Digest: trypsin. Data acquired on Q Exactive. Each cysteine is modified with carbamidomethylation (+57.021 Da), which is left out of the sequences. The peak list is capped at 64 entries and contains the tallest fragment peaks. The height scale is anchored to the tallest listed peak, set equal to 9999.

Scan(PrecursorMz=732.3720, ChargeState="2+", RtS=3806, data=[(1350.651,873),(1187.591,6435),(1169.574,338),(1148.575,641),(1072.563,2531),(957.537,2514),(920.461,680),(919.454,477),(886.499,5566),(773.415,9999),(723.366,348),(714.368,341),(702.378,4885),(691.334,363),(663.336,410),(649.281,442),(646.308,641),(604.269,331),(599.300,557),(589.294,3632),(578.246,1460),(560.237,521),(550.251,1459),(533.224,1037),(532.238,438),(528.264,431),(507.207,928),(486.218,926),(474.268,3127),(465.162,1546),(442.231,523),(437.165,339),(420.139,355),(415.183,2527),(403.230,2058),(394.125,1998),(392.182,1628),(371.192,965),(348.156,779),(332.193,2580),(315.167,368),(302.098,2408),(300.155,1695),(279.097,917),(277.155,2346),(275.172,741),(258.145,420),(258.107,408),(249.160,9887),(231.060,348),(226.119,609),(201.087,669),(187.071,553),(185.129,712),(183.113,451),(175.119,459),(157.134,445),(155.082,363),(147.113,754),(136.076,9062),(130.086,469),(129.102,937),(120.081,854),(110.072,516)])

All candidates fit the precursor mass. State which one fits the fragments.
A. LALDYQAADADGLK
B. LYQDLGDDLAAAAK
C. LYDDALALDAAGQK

C
Matched b and y ions stand at 3 for A, 4 for B and 18 for C.

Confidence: near certain
Peak identities: y1-H2O at 129.102; y1-NH3 at 130.086; imm Y at 136.076; y1 at 147.113; internal AL-CO at 157.134; internal AL at 185.129; internal DA at 187.071; internal DD at 231.060; a2 at 249.160; internal DAA at 258.107; y2-NH3 at 258.145; y2 at 275.172; b2 at 277.155; internal YD at 279.097; internal DAL at 300.155; internal DDA at 302.098; y3-NH3 at 315.167; y3 at 332.193; internal DALA at 371.192; b3 at 392.182; internal YDD at 394.125; y4 at 403.230; internal DDAL at 415.183; internal YDDA at 465.162; y5 at 474.268; b4 at 507.207; a5 at 550.251; b5-H2O at 560.237; b5 at 578.246; y6 at 589.294; a6 at 663.336; b6 at 691.334; y7 at 702.378; precursor-H2O++ at 723.366; y8 at 773.415; y9 at 886.499; y10 at 957.537; y11 at 1072.563; y12-H2O at 1169.574; y12 at 1187.591; y13 at 1350.651